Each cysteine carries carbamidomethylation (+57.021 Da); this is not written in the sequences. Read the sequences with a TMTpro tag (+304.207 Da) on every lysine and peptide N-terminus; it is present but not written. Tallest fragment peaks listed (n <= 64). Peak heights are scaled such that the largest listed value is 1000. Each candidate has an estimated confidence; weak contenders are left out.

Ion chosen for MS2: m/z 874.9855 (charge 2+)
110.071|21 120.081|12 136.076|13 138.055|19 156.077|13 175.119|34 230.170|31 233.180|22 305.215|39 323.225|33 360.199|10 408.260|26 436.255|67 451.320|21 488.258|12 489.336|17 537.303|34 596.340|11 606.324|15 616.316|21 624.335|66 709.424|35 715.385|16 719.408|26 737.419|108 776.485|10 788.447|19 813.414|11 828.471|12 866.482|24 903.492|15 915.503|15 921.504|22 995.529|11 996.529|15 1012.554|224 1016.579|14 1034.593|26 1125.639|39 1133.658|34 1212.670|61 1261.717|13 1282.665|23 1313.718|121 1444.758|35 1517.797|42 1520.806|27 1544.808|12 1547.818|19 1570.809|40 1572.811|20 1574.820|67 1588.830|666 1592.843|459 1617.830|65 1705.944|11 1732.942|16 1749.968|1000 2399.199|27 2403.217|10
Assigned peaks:
* 1012.55 = y9
* 1313.72 = y12
* 737.42 = b4
* 436.26 = b1
* 624.34 = b3
* 1212.67 = y11
* 1125.64 = y10
* 305.22 = tag ion
* 709.42 = a4
* 1133.66 = b8
* 175.12 = y1
* 537.30 = b2
* 1034.59 = b7
* 719.41 = b4-H2O
* 408.26 = a1
* 866.48 = p-NH3(2+)
* 921.50 = b6
* 616.32 = y5
* 715.39 = y6
* 915.50 = y8
* 606.32 = b3-H2O
* 903.49 = b6-H2O
* 1016.58 = b7-H2O
* 1261.72 = b9
* 828.47 = y7
* 488.26 = y4
* 995.53 = y9-NH3
* 596.34 = a3
* 360.20 = y3
Best match: MTSLPSLVQQQGR
Conf.: 99%
Mods: only the fixed ones
Precursor mass error: -0.6 ppm
Backbone bonds with an ion: 11 of 12
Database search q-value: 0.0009
From protein: Neurochondrin (Ncdn, O35095)
Position in protein: 550-562
Peptide ends: one end was not made by the enzyme
Order not shown by the fragments: Q11-G12

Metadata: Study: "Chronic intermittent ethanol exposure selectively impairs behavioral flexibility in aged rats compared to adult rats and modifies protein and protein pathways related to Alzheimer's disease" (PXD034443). Taxon: Rattus norvegicus. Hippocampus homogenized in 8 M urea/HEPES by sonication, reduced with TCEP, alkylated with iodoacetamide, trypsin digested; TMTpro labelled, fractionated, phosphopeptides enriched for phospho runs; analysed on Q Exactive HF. The sample: material: hippocampus; time: aged (70 weeks old at start); tmt mix: ethanol gavage and water gavage rats; fraction: 14. The enzyme used for digestion was trypsin. Data acquired on Q Exactive HF.